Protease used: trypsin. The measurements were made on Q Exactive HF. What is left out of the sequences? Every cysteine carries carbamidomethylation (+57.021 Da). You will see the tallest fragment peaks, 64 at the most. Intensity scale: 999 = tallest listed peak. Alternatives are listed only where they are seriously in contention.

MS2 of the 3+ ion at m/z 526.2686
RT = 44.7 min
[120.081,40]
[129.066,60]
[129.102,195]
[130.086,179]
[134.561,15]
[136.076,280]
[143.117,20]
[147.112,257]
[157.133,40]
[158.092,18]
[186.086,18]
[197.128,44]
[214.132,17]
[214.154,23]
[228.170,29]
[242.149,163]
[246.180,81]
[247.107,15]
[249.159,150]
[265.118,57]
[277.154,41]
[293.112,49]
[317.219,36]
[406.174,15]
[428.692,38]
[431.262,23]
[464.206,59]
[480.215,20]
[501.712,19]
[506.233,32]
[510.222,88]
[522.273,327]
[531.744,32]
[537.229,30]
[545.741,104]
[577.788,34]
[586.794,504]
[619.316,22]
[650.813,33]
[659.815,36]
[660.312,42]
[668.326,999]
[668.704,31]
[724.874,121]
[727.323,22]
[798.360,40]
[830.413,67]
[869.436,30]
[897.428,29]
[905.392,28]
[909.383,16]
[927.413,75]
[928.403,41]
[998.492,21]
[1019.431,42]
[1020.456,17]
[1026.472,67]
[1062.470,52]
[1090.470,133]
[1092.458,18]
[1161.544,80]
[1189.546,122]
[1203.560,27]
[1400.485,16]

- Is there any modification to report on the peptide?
  Nope.

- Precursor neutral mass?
  First m/z − 1.00728, then × 3: 1575.784 Da.

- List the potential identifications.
  GAIYEGRPNGMNAVK
Conf.: 0.99

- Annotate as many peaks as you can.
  {"y1+": 147.112, "y2+": 246.180, "y3+": 317.219, "y4+": 431.262, "y6+": 619.316, "y8+": 830.413, "y10++": 522.273, "y11++": 586.794, "y12++": 668.326, "y13++": 724.874, "b2+": 129.066, "b3+": 242.149, "y1-H2O+": 129.102, "y1-NH3+": 130.086, "y2-H2O+": 228.170, "y11-H2O++": 577.788, "y12-NH3++": 659.815, "a3+": 214.154, "internal NA-CO": 158.092, "internal NA": 186.086, "internal IY-CO": 249.159, "internal YE-CO": 265.118, "internal IY": 277.154, "internal YE": 293.112, "internal YEGR": 506.233, "Imm-Y": 136.076, "y12-NH3++ iso1": 660.312}

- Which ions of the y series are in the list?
  y1, y2, y3, y4, y6, y8, y10, y11, y12 and y13.

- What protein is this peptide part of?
  NADP-dependent malic enzyme (Conversion of malate into pyruvate) (BATR1942_12395, A0ABN3ZC88), residues 218 to 232.

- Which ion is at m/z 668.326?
  The ion y12++ gives the peak at m/z 668.326; it corresponds to the last 12 residues (YEGRPNGMNAVK), charge 2+.

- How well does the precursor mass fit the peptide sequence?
  The calculated m/z comes out at 526.2682, for an error of +0.8 ppm.